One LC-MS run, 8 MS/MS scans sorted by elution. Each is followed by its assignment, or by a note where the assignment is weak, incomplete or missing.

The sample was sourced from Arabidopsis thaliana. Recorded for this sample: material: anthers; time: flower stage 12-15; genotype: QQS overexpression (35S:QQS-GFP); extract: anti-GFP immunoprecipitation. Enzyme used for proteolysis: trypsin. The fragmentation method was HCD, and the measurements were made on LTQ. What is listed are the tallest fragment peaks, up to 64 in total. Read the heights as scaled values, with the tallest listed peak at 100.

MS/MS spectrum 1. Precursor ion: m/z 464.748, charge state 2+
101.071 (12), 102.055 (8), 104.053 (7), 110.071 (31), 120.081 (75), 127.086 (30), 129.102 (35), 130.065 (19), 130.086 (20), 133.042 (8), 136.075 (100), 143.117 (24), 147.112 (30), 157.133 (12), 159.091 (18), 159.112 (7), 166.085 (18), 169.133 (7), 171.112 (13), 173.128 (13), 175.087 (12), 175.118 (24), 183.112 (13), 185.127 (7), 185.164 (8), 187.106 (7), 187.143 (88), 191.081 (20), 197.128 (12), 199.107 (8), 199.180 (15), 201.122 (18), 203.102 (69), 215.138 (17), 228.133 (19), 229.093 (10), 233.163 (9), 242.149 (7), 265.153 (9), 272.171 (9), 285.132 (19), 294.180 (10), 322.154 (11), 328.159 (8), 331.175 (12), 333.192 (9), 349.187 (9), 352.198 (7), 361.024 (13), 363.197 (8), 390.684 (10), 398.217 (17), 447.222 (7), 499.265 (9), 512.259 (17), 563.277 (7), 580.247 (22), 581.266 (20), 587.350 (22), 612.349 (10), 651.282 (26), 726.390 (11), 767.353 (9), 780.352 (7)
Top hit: TIFHLNPS (0.40)
Explained peaks: 110.07 -> Imm-H | 120.08 -> Imm-F | 187.14 -> a2 | 197.13 -> b2-H2O | 203.10 -> y2 | 215.14 -> b2 | 398.22 -> int. IFH | 499.27 -> b4 | 512.26 -> int. FHLN | 612.35 -> b5 | 726.39 -> b6

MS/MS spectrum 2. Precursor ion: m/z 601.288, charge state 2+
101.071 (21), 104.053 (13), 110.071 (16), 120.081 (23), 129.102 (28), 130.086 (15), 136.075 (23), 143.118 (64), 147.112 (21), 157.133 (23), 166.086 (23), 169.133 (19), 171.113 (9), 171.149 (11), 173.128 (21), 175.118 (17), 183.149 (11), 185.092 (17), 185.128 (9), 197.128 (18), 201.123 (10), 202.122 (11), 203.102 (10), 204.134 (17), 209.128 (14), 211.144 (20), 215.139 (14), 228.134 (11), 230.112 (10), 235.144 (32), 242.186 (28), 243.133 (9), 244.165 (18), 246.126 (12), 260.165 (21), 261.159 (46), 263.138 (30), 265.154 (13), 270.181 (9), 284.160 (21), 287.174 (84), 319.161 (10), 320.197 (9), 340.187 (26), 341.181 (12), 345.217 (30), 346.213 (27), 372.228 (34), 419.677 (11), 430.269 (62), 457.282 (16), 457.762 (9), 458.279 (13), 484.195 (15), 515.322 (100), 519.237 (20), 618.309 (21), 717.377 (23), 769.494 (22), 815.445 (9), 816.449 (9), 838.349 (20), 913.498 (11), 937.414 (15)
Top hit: SHQMPEQVVF (0.60)
Explained peaks: 101.07 -> Imm-Q | 104.05 -> Imm-M | 110.07 -> Imm-H | 120.08 -> Imm-F | 166.09 -> y1 | 265.15 -> y2 | 346.21 -> y3-H2O | 419.68 -> b7²⁺ | 484.20 -> b4 | 838.35 -> b7 | 937.41 -> b8

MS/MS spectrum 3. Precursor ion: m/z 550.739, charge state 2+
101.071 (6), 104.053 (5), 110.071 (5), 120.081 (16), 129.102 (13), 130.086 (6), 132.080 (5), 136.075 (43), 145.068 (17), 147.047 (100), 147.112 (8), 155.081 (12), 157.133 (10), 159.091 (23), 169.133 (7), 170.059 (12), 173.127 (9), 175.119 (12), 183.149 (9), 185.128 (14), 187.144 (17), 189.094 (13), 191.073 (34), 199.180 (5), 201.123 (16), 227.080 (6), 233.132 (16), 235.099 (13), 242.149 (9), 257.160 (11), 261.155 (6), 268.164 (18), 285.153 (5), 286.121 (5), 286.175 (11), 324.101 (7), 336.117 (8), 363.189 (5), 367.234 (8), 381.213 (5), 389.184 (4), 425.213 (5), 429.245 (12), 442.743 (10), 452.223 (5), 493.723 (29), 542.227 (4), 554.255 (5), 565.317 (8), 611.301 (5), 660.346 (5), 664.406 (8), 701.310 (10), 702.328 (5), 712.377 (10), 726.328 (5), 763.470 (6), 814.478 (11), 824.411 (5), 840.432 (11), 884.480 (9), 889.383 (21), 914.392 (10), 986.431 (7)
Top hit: WGMDFTTDK (0.90)
Explained peaks: 104.05 -> Imm-M | 120.08 -> Imm-F | 129.10 -> y1-H2O | 130.09 -> y1-NH3 | 147.11 -> y1 | 159.09 -> Imm-W | 363.19 -> y3 | 542.23 -> precursor-NH3²⁺ | 611.30 -> y5 | 726.33 -> y6 | 914.39 -> y8

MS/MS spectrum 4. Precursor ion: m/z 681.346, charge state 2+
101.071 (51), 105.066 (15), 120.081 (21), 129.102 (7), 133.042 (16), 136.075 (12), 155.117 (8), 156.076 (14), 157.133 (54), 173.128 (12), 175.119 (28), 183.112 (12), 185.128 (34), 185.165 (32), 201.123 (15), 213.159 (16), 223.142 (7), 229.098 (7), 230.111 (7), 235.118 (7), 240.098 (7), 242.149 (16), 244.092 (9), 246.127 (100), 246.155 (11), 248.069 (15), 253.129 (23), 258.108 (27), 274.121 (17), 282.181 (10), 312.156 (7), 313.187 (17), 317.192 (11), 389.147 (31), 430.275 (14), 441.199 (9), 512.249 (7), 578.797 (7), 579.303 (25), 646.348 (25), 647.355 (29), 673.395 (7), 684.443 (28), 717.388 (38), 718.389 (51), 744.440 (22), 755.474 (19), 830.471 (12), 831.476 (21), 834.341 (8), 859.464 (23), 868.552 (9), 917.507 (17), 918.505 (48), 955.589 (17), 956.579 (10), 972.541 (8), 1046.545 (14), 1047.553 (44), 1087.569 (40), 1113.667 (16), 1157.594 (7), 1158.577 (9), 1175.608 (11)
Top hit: C[Carbamidomethyl]IDLDANGIITR as its M+1 isotope (0.90)
Explained peaks: 133.04 -> a1 | 175.12 -> y1 | 246.13 -> a2 | 274.12 -> b2 | 389.15 -> b3 | 673.40 -> y6 | 744.44 -> y7 | 859.46 -> y8 | 972.54 -> y9 | 1087.57 -> y10

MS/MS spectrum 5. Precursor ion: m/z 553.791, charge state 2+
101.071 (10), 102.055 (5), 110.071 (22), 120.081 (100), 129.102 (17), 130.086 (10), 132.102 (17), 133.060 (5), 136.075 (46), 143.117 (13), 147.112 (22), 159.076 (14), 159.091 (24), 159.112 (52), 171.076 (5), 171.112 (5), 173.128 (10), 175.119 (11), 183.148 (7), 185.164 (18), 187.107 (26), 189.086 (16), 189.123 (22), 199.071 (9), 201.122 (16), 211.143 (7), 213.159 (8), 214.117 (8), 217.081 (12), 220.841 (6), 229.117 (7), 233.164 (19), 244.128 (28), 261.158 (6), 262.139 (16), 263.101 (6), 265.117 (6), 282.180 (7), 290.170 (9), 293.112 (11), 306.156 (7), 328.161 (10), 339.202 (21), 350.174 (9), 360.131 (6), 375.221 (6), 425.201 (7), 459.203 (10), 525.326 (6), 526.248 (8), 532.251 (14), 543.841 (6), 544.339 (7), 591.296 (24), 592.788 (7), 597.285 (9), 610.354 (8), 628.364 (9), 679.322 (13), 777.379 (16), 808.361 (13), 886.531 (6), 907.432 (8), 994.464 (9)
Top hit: SVYEPLQTGL (0.85)
Explained peaks: 101.07 -> Imm-Q | 102.06 -> Imm-E | 132.10 -> y1 | 136.08 -> Imm-Y | 159.11 -> a2 | 171.11 -> y2-H2O | 187.11 -> b2 | 189.12 -> y2 | 290.17 -> y3 | 339.20 -> int. PLQ | 350.17 -> b3 | 610.35 -> y6-H2O | 628.36 -> y6

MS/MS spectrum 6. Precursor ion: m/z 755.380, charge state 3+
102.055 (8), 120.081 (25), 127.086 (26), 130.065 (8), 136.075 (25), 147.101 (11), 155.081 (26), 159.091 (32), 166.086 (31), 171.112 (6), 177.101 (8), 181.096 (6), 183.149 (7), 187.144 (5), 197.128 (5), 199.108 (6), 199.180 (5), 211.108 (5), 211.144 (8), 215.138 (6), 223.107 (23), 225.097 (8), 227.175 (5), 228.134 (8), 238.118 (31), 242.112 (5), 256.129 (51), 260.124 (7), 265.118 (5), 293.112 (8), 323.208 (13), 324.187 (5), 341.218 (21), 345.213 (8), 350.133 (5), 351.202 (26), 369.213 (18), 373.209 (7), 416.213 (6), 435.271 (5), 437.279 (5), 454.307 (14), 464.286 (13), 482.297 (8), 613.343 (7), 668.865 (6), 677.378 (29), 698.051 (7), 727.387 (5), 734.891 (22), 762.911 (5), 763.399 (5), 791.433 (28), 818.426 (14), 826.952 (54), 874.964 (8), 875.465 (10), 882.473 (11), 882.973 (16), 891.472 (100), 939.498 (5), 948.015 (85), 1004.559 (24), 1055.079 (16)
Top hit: TTGIVLDSGDGVSHTVPIYEGF (0.60)
Explained peaks: 102.06 -> Imm-E | 120.08 -> Imm-F | 136.08 -> Imm-Y | 166.09 -> y1 | 223.11 -> y2 | 242.11 -> b3-H2O | 260.12 -> b3 | 345.21 -> a4 | 373.21 -> b4

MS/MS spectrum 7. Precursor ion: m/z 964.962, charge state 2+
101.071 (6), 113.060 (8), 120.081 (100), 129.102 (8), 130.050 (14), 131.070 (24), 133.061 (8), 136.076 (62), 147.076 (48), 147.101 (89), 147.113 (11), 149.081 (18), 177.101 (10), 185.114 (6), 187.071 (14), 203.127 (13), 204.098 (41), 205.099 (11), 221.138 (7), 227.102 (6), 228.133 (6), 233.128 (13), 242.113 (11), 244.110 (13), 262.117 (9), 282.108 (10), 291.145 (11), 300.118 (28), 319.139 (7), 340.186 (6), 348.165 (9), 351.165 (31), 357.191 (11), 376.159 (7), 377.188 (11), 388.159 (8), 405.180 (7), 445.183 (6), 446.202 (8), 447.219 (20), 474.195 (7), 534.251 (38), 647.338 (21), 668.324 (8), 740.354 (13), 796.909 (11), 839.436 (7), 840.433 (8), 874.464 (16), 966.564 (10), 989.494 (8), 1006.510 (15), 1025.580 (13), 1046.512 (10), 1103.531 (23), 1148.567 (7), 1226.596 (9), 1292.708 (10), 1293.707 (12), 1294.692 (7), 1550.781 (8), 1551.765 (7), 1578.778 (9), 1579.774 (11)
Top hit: SGPYGQIFRPDNFVFGQ (0.90)
Explained peaks: 101.07 -> Imm-Q | 120.08 -> Imm-F | 130.05 -> y1-NH3 | 136.08 -> Imm-Y | 147.08 -> y1 | 187.07 -> y2-NH3 | 204.10 -> y2 | 205.10 -> y2 13C | 242.11 -> b3 | 351.17 -> y3 | 405.18 -> b4 | 446.20 -> int. PYGQ | 474.20 -> int. PDNF | 740.35 -> b13²⁺ | 1006.51 -> b9 | 1226.60 -> y10 | 1550.78 -> a14 | 1578.78 -> b14 | 1579.77 -> b14 13C

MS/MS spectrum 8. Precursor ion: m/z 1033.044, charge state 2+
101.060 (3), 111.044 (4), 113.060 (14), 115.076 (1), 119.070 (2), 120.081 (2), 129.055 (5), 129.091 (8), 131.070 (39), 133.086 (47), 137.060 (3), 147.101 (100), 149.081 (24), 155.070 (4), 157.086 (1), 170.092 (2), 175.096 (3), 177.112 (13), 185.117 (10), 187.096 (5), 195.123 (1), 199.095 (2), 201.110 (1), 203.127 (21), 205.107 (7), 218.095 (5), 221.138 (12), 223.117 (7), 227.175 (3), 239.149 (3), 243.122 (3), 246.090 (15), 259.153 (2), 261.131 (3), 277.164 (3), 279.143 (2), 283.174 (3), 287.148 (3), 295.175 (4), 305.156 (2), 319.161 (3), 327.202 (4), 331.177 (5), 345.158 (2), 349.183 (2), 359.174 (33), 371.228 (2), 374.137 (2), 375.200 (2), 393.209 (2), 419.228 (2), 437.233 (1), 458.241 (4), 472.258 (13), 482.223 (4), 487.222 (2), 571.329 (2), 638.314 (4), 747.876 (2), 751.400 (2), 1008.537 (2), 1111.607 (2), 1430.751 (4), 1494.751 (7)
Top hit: no peptide assigned